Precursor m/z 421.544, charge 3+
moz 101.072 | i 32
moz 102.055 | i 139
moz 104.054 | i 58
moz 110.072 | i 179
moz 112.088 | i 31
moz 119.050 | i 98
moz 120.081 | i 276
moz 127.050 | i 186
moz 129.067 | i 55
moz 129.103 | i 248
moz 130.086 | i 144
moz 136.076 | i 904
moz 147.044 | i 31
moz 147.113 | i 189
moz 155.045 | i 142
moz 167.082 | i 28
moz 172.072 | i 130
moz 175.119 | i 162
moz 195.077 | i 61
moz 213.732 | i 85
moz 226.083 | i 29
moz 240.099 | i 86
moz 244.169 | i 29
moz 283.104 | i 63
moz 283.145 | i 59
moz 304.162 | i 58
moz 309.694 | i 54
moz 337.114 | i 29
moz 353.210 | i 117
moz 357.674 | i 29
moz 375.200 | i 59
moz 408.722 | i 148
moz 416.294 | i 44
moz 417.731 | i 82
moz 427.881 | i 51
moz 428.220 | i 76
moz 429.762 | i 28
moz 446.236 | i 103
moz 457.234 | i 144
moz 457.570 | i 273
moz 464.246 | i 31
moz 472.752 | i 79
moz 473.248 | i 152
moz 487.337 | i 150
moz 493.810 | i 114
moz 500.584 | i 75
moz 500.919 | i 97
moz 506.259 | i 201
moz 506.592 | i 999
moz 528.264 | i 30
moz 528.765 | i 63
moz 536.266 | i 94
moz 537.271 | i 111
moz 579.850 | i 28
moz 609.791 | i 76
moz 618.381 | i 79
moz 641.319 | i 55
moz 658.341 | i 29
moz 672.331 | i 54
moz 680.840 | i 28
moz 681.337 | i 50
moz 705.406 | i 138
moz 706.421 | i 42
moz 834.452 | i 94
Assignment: GNEQESMARLK
Match probability: 0.99
PTMs: none
Molecular formula: C50H87N17O19S
Monoisotopic mass: 1261.6085 Da
Backbone bonds with an ion: 7 of 10
Measured neutral mass: 1261.610 Da
Residues whose order the peaks leave open: G1-N2, E3-Q4, R9-L10
Fragment annotation:
* 101.072 = imm. Q
* 102.055 = imm. E
* 104.054 = imm. M
* 112.088 = imm. R-NH3
* 129.103 = y1-H2O
* 130.086 = y1-NH3
* 147.113 = y1
* 155.045 = b2-NH3
* 172.072 = b2
* 244.169 = y4++
* 283.104 = b3-H2O
* 309.694 = y5++
* 353.210 = y6++
* 408.722 = y7-H2O++
* 416.294 = y3
* 417.731 = y7++
* 472.752 = y8-H2O++
* 473.248 = y8-NH3++
* 487.337 = y4
* 537.271 = y9-H2O++
* 618.381 = y5
* 705.406 = y6
* 834.452 = y7

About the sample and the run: The sample under study is from Mus musculus. The sample: strain: C57BL/10J; extract: SDS lysate, MED FASP LysC and trypsin digest. Peptides were generated by digestion with trypsin. How were the spectra acquired? On Q Exactive HF, using HCD.